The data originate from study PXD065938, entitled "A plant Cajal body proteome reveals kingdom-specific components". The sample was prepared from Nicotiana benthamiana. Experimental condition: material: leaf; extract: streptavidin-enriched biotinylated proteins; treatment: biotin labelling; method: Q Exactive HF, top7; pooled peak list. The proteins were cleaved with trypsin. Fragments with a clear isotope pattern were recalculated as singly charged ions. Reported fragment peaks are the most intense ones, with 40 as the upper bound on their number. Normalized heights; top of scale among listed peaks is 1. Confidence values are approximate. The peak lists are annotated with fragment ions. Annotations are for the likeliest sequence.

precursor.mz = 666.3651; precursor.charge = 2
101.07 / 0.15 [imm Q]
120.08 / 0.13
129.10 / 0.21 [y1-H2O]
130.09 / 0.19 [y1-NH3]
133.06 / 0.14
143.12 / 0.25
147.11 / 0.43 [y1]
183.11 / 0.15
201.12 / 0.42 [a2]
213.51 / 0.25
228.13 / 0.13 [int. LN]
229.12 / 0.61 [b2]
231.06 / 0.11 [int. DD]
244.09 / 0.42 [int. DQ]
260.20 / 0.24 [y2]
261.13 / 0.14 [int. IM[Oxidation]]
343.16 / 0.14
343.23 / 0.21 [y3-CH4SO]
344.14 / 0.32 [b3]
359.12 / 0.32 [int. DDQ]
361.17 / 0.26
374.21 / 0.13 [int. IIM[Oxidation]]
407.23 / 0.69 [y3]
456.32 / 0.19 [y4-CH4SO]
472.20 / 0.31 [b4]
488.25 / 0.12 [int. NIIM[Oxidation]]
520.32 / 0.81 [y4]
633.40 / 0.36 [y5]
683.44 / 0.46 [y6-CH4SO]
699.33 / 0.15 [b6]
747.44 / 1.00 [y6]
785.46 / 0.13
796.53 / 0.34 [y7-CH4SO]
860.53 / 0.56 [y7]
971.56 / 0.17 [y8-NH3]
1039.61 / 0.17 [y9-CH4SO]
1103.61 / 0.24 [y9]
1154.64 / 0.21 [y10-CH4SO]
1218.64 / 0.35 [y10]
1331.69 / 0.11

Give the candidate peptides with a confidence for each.
IDDQLNIIM[Oxidation]IK
Confidence: confident, 99%